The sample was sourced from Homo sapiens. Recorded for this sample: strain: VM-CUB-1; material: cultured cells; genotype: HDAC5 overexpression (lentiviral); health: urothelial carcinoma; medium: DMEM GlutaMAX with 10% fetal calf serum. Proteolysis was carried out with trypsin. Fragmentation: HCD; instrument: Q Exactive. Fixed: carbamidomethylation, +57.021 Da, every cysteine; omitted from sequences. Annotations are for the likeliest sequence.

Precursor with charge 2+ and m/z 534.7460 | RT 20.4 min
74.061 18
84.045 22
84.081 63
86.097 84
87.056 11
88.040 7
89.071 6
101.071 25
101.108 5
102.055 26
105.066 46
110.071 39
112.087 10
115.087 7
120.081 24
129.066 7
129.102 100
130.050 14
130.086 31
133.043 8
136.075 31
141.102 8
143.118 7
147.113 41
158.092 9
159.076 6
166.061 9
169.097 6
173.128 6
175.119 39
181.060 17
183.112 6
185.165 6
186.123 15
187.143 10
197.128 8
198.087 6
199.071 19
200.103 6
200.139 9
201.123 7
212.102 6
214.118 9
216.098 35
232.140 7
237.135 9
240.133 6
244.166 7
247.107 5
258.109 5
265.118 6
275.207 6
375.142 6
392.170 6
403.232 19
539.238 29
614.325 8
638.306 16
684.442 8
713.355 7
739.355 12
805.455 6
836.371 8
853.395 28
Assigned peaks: 74.061 = immonium T; 84.045 = immonium Q-NH3; 87.056 = immonium N; 101.071 = immonium Q; 112.087 = immonium R-NH3; 120.081 = immonium F; 133.043 = immonium C(cam); 158.092 = y1-NH3; 175.119 = y1; 198.087 = b2-H2O; 199.071 = b2-NH3; 216.098 = b2; 232.140 = y2; 375.142 = y3-NH3; 392.170 = y3; 539.238 = y4; 638.306 = y5; 739.355 = y6; 836.371 = y7-NH3; 853.395 = y7
Putative IDs:
1) SQNTVFCGR - secure
Modified residues: only the fixed ones; Mass error: -4.1 ppm; Bond coverage: 7 of 8; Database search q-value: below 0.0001; Protein match: THO complex subunit 1 (THOC1, Q96FV9); Protein positions: 150-158; Species: Homo sapiens; Neutral mass: 1067.477 Da; Order not fixed by the main ion series: S1-Q2